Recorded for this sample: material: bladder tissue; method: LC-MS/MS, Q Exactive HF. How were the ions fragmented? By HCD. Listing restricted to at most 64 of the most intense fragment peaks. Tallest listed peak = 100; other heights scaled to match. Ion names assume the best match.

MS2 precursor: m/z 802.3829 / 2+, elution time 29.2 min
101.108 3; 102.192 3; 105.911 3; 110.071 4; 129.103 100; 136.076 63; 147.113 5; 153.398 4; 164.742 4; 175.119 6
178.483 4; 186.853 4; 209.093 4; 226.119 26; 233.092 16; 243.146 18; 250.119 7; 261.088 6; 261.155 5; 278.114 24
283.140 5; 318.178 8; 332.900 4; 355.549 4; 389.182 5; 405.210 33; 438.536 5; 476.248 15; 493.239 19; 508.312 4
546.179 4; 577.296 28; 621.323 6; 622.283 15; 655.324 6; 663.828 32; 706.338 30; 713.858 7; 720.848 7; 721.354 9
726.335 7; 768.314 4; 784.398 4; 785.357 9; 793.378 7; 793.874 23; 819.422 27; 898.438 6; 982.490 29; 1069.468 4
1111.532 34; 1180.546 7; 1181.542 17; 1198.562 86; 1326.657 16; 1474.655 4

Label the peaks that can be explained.
147.113 y1+ | 261.155 y2+ | 318.178 y3+ | 405.210 y4+ | 476.248 y5+ | 577.296 y6+ | 706.338 y7+ | 819.422 y8+ | 982.490 y9+ | 1111.532 y10+ | 1198.562 y11+ | 1326.657 y12+ | 663.828 y12++ | 720.848 y13++ | 278.114 b2+ | 493.239 b4+ | 622.283 b5+ | 898.438 b7+ | 129.103 y1-H2O+ | 243.146 y2-H2O+ | 1180.546 y11-H2O+ | 655.324 y12-NH3++ | 261.088 b2-NH3+ | 389.182 b3-NH3+ | 768.314 b6-NH3+ | 1181.542 b10-H2O+ | 250.119 a2+ | 793.378 parent-H2O++ | 793.874 parent-NH3++ | 101.108 imm. K | 136.076 imm. Y | 721.354 y13++ 13C

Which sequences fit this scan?
YNKSEYIETASGNK
Estimated probability: 0.99

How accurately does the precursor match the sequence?
Since the calculated m/z is 802.3836, the error works out to -0.8 ppm.